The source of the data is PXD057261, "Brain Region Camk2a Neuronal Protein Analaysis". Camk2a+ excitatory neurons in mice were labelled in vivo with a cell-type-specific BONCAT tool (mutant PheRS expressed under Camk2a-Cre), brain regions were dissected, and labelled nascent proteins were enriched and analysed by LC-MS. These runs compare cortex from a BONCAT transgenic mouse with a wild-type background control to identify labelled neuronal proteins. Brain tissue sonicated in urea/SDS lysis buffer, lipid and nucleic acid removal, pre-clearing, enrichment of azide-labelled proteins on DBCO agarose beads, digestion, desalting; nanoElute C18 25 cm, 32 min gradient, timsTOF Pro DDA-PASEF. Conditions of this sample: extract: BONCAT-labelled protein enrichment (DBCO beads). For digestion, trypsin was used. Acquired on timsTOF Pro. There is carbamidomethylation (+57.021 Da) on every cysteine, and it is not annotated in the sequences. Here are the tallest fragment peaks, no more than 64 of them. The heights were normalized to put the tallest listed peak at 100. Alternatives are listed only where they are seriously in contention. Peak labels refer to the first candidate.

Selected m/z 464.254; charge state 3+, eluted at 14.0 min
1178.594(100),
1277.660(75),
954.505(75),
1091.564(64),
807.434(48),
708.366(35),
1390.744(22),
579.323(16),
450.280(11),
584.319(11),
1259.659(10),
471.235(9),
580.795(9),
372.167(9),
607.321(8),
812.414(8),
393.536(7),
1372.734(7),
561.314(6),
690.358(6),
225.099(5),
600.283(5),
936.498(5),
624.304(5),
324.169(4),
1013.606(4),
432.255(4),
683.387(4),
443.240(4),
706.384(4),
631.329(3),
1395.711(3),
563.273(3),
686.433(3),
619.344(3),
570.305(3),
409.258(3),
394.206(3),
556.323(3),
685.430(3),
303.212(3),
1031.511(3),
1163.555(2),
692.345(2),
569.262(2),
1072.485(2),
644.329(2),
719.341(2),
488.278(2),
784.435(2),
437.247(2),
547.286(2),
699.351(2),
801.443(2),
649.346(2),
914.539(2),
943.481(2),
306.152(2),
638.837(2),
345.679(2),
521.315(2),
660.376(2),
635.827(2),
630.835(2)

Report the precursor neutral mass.
1389.740 Da, from (m/z − 1.00728) × 3.

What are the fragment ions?
y2 303.212
y3 450.280
y4 579.323
y5 708.366
y6 807.434
y7 954.505
y8 1091.564
y9 1178.594
y9+++ 393.536
y10 1277.660
b4 437.247
b5 584.319
b6 683.387
b8++ 471.235
y4-H2O 561.314
y5-H2O 690.358
y5-H2O++ 345.679
y7-H2O 936.498
y9-H2O++ 580.795
y10-H2O 1259.659
a4 409.258
a5 556.323
precursor 1390.744
int(SH) 225.099
int(SHF) 372.167

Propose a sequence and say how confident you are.
#1 LVSHFVEEFKR, 0.99